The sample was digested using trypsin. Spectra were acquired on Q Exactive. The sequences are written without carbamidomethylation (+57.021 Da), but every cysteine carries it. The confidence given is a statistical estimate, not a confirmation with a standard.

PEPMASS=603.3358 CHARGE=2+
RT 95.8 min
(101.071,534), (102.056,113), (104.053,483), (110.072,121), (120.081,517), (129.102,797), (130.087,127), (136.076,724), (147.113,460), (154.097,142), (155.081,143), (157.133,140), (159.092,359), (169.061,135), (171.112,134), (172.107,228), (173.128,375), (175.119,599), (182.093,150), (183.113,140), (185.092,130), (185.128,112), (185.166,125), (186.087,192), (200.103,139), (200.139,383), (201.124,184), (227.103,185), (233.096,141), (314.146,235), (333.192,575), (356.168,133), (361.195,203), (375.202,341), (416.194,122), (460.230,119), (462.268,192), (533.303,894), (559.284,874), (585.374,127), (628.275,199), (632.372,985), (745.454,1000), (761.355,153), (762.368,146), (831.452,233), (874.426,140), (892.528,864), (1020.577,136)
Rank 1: ANQFLVASSIR
Confidence: near certain, 99%
Modifications: none
Elemental formula: C53H88N16O16
Calculated monoisotopic mass: 1204.6564 Da
Mass error: +0.5 ppm
Share of listed intensity explained: 40%
Cleavages seen: 7 of 10
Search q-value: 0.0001
Marked peaks:
101.071,immonium Q
120.081,immonium F
169.061,b2-NH3
175.119,y1
186.087,b2
314.146,b3
462.268,y4
533.303,y5
632.372,y6
745.454,y7
892.528,y8
1020.577,y9